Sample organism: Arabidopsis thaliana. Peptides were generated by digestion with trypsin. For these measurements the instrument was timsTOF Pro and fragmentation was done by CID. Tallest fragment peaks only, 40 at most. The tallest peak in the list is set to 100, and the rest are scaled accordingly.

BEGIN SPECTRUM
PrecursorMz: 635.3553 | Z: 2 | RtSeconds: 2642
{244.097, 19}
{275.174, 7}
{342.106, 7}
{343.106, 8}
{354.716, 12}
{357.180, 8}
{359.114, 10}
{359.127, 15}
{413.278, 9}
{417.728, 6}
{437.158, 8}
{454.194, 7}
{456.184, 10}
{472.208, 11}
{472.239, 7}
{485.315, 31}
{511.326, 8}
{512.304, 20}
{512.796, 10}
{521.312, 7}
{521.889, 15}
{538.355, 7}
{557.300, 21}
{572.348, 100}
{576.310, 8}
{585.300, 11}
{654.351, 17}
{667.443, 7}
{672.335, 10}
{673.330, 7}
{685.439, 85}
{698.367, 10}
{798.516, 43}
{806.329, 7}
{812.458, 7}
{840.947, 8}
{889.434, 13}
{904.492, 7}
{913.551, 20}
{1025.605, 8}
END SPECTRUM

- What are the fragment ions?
  y3 +AGK 275.174; y5 +PL 485.315; y6 +S 572.348; y7 +L 685.439; y8 +I 798.516; y9 +D 913.551; y10²⁺ +Q 521.312; b3 +LDQ 357.180; b4 +D 472.208; b5 +I 585.300; b6 +L 698.367; y10-H2O²⁺ 512.304; y10-NH3²⁺ 512.796; b4-H2O 454.194; a5 557.300; int(DQ) 244.097

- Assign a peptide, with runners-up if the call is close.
  1) LDQDILSPLAGK	secure

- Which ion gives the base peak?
  m/z 572.348 = y6; the last 6 residues (SPLAGK), charge 1+.

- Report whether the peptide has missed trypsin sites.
  None.

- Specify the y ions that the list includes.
  y3, y5, y6, y7, y8, y9 and y10.

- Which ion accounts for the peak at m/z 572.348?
  The annotation at m/z 572.348 is y6, which stands for the last 6 residues (SPLAGK), charge 1+.